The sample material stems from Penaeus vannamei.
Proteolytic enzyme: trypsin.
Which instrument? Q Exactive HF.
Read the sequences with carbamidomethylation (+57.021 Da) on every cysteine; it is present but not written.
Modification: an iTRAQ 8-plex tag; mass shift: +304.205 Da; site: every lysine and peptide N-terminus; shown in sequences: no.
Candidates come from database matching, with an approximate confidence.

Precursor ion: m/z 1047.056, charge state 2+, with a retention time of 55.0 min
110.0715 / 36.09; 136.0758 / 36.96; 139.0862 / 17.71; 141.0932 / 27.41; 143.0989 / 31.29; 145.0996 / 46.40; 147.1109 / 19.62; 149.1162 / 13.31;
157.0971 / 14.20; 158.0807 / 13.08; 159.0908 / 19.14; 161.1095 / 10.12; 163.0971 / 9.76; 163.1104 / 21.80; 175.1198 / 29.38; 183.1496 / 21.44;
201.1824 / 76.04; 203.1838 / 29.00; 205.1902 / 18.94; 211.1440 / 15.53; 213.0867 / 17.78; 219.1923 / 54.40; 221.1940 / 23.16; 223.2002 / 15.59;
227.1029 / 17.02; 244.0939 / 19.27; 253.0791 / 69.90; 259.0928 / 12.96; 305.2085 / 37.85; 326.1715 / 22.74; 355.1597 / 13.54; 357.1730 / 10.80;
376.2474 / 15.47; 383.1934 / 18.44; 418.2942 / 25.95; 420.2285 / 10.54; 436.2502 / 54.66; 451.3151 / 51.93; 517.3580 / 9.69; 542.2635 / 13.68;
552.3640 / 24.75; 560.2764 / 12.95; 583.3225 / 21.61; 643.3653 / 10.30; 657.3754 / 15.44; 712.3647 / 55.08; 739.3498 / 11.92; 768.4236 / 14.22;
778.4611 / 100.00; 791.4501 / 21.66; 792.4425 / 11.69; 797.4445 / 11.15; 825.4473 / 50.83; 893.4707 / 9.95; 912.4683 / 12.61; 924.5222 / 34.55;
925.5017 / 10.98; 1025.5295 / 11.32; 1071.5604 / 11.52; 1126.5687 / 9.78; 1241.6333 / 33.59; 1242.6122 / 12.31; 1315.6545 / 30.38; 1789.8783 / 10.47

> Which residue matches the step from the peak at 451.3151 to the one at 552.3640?
The residue matching the gap of 101.0489 is threonine (T), residue mass 101.0477.

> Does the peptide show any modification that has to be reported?
No, none to report.

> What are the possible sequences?
MFEIVFEDPETK (high, 99%)

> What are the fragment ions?
436.2502 = b(1) | 451.3151 = y(1) | 552.3640 = y(2) | 583.3225 = b(2) | 712.3647 = b(3) | 778.4611 = y(4) | 825.4473 = b(4) | 924.5222 = b(5) | 1315.6545 = b(8)